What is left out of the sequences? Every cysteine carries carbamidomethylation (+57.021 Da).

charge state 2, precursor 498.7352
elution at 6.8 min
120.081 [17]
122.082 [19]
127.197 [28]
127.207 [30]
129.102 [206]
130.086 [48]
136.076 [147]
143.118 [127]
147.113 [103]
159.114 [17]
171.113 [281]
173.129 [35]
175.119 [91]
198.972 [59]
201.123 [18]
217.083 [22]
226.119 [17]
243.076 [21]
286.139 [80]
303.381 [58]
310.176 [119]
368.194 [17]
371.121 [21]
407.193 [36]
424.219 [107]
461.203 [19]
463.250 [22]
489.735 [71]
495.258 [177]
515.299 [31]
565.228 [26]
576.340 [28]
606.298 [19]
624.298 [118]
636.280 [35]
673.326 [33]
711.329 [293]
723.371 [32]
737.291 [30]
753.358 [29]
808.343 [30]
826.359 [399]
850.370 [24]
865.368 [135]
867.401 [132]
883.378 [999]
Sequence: LGDSEANYK
P(correct): 0.99
Chemical formula: C42H65N11O17
Calculated monoisotopic mass: 995.4560 Da
Mass error: -0.1 ppm
Matched intensity: 79%
Residues the ladder does not order: none
Identified fragments:
y(1)-H2O 129.102
y(1)-NH3 130.086
immonium Y 136.076
a(2) 143.118
y(1) 147.113
b(2) 171.113
int(SE) 217.083
b(3) 286.139
y(2) 310.176
y(3)-NH3 407.193
y(3) 424.219
p-H2O^2 489.735
y(4) 495.258
y(5) 624.298
y(6) 711.329
y(7)-H2O 808.343
y(7) 826.359
y(8)-H2O 865.368
y(8) 883.378

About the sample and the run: Protein cleavage by trypsin. The fragments were produced by HCD.